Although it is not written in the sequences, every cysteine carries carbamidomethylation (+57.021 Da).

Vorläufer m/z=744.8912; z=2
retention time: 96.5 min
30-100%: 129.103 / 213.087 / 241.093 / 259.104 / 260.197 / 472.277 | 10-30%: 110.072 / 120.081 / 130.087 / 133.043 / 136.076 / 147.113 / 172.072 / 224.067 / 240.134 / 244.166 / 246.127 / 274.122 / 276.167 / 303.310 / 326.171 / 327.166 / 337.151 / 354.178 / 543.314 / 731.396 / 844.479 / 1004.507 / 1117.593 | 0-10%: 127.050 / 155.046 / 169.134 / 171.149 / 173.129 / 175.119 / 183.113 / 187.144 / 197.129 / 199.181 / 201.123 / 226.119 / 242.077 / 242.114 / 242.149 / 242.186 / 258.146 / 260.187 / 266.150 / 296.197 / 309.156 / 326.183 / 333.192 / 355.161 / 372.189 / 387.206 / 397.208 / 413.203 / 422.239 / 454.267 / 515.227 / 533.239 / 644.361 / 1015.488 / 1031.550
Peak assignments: 129.103: y1-H2O, 130.087: y1-NH3, 133.043: immonium C(cam), 147.113: y1, 155.046: b2-NH3, 172.072: b2, 173.129: internal SI-CO, 183.113: internal SI-H2O, 201.123: internal SI, 213.087: internal PD, 240.134: internal GSI-H2O, 241.093: b3-H2O, 242.077: b3-NH3, 242.186: y2-H2O, 246.127: internal LC-CO, 258.146: internal GSI, 259.104: b3, 260.197: y2, 274.122: internal LC, 326.171: internal PDL, 354.178: b4-H2O, 355.161: b4-NH3, 372.189: b4, 387.206: internal ILC, 397.208: internal APDL, 454.267: y4-H2O, 472.277: y4, 543.314: y5, 644.361: y6, 731.396: y7, 844.479: y8, 1004.507: y9, 1117.593: y10
Candidate peptides: {"NGSILCLSTAPDLK": "high, 99%"}
Molecular formula: C63H109N17O22S | Mass error: +1.7 ppm | Share of listed intensity explained: 73% | Backbone bonds with an ion: 11 of 13 | Neutral mass: 1487.768 Da | Stretches of unproven order: N1-G2, P11-D12

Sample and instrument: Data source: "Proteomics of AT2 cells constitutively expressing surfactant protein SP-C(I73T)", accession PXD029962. Organism: Mus musculus. Proteolysis was carried out with trypsin. How were the spectra acquired? On Q Exactive HF, using HCD.